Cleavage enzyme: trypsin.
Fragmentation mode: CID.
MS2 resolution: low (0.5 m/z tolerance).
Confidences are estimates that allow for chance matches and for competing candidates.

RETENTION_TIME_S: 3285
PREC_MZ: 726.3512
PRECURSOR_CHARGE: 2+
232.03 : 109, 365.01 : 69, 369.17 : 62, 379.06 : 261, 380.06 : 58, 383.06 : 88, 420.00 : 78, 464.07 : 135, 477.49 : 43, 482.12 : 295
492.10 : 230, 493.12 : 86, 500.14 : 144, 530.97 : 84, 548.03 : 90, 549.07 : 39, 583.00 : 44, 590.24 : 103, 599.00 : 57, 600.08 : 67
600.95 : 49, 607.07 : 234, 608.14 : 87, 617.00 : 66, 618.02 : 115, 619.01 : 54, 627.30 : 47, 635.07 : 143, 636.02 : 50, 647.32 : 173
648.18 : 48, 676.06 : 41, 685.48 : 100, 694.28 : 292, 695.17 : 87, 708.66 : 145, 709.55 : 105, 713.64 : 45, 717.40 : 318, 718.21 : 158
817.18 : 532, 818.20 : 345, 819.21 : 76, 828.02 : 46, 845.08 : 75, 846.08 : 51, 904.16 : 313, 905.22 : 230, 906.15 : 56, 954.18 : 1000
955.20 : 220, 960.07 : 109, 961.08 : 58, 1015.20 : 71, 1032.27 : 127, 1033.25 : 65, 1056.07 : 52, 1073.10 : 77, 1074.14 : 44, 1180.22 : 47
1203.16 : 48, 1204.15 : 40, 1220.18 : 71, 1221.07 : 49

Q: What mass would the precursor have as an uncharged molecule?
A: 1450.688 Da, i.e. (m/z − 1.00728) × 2.

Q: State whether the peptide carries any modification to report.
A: Yes. The peptide carries the following: oxidation on M4.

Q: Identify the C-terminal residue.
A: Residue: arginine (R).

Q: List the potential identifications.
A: TGNM[Oxidation]QSPIDLFGR
Conf.: 0.99
Next best: none

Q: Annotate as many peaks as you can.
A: 232.03 y(2)+; 379.06 y(3)+; 380.06 y(3)+ isotope; 420.00 b(4)+; 492.10 y(4)+; 493.12 y(4)+ isotope; 530.97 b(5)-NH3+; 548.03 b(5)+; 549.07 b(5)+ isotope; 590.24 y(10)++; 607.07 y(5)+; 608.14 y(5)+ isotope; 617.00 b(6)-H2O+; 618.02 b(6)-NH3+; 619.01 b(6)-NH3+ isotope; 635.07 b(6)+; 636.02 b(6)+ isotope; 647.32 y(11)++; 717.40 prec-H2O++; 817.18 y(7)+; 818.20 y(7)+ isotope; 828.02 b(8)-NH3+; 845.08 b(8)+; 846.08 b(8)+ isotope; 904.16 y(8)+; 905.22 y(8)+ isotope; 960.07 b(9)+; 961.08 b(9)+ isotope; 1015.20 y(9)-NH3+; 1032.27 y(9)+; 1033.25 y(9)+ isotope; 1073.10 b(10)+; 1074.14 b(10)+ isotope; 1220.18 b(11)+; 1221.07 b(11)+ isotope

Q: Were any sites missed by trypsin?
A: No missed sites.

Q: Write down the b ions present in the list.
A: b4, b5, b6, b8, b9, b10 and b11.